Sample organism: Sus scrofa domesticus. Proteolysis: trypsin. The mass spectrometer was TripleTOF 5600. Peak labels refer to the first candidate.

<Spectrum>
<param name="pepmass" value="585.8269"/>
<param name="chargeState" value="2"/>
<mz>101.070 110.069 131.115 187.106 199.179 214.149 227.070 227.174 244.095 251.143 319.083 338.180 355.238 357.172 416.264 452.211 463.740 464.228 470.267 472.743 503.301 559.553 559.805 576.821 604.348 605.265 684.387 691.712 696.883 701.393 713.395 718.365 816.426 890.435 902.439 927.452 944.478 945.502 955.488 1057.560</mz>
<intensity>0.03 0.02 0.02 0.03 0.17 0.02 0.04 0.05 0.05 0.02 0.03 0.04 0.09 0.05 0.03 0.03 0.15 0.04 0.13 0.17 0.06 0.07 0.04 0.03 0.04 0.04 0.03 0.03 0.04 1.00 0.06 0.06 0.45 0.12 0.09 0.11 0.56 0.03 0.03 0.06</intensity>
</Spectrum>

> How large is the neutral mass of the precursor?
M = (m/z − 1.00728) × 2 = 1169.639 Da.

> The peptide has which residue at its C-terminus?
The residue is arginine (R).

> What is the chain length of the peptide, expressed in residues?
Residue count: 10.

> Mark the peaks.
416.264 y3+ +QLR | 503.301 y4+ +S | 604.348 y5+ +T | 701.393 y6+ +P | 816.426 y7+ +D | 944.478 y8+ +Q | 472.743 y8++ | 1057.560 y9+ +L | 227.174 b2+ +LL | 355.238 b3+ +Q | 470.267 b4+ +D | 927.452 y8-NH3+ | 463.740 y8-H2O++ | 464.228 y8-NH3++ | 199.179 a2+ | 576.821 parent-H2O++ | 244.095 internal QD | 101.070 imm Q

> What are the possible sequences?
#1 LLQDPTSQLR: firm, 99%

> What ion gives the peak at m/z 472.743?
m/z 472.743 = y8++; the last 8 residues (QDPTSQLR), charge 2+.

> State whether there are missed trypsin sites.
No missed sites.